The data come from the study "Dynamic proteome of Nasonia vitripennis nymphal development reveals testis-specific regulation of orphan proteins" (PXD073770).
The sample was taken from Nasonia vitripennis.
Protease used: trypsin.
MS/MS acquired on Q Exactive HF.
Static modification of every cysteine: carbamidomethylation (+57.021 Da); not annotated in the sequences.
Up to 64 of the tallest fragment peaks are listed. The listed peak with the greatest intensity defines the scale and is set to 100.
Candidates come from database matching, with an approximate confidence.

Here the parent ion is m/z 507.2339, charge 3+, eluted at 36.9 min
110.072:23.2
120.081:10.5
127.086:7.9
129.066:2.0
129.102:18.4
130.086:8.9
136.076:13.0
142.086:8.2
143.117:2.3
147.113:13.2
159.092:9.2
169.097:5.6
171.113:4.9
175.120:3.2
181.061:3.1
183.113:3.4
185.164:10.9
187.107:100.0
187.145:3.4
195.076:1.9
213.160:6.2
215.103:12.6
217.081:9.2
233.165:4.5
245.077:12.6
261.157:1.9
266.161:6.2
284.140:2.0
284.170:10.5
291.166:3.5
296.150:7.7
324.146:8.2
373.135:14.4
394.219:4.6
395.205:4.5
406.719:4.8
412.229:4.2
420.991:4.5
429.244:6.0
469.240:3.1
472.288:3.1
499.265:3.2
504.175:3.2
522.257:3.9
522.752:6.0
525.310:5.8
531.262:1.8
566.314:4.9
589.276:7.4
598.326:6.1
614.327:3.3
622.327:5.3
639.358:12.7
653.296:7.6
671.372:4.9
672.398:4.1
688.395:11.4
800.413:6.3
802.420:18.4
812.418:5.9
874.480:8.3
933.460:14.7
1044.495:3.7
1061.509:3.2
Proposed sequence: DVDEQMYNIQHK
Reliability: 0.99
Chemical formula: C64H98N18O23S
Calculated monoisotopic mass: 1518.6773 Da
Matched intensity: 63%
Bond coverage: 9 of 11
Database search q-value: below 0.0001
Precursor neutral mass: 1518.680 Da
Stretches of unproven order: D1-V2, D3-E4
Annotated peaks: y1 +K (147.113), y2 +H (284.170), y3 +Q (412.229), y4 +I (525.310), y5 +N (639.358), y6 +Y (802.420), y7 +M (933.460), y8 +Q (1061.509), y8^2 (531.262), y10^2 +DE (653.296), b2 +DV (215.103), y1-H2O (129.102), y1-NH3 (130.086), y2-H2O (266.161), y3-H2O (394.219), y3-NH3 (395.205), y5-NH3 (622.327), y8-NH3 (1044.495), y8-NH3^2 (522.752), a2 (187.107), int DE-CO (217.081), int DE (245.077), int DEQ (373.135), int DEQM (504.175), immonium H (110.072), immonium Y (136.076)